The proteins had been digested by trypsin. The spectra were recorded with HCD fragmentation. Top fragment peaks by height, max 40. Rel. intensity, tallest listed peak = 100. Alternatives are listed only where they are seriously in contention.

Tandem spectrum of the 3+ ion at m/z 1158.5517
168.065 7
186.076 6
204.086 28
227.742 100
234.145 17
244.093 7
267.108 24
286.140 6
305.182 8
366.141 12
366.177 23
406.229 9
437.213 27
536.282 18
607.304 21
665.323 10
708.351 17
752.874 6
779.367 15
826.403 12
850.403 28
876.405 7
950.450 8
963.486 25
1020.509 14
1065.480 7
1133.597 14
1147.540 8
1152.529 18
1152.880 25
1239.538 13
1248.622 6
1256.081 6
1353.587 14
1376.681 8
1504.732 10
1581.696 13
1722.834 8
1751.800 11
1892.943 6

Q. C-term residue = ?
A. Lysine, symbol K.

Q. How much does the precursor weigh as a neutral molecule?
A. Neutral mass = 3 × (m/z − 1.00728) = 3472.633 Da.

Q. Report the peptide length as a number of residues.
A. Number of residues: 34.

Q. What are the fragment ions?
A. y2 (234.15); int. EN (244.09); b2 (267.11); int. GLD (286.14); y3 (305.18); b3 (366.18); y4 (406.23); b4 (437.21); b5 (536.28); y7 (607.30); b6 (665.32); y8 (708.35); b14++ (752.87); b7 (779.37); b15++ (826.40); b8 (850.40); y18++ (876.41); y10 (950.45); b9 (963.49); b10 (1020.51); y11 (1065.48); b11 (1133.60); prec-NH3+++ (1152.88); y13 (1239.54); b12 (1248.62); y25++ (1256.08); y14 (1353.59); b13 (1376.68); b14 (1504.73); y16 (1581.70); b16 (1722.83); y18 (1751.80); b18 (1892.94)

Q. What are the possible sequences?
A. (+42.01)-SHVAVENALGLDQQFAGLDLNSSDNQTGGSTASK
Assignment confidence: 99%

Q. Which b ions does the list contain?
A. b2, b3, b4, b5, b6, b7, b8, b9, b10, b11, b12, b13, b14, b15, b16 and b18.

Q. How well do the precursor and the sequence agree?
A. Error -0.3 ppm vs. calculated m/z 1158.5520.

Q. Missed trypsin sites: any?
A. None were missed.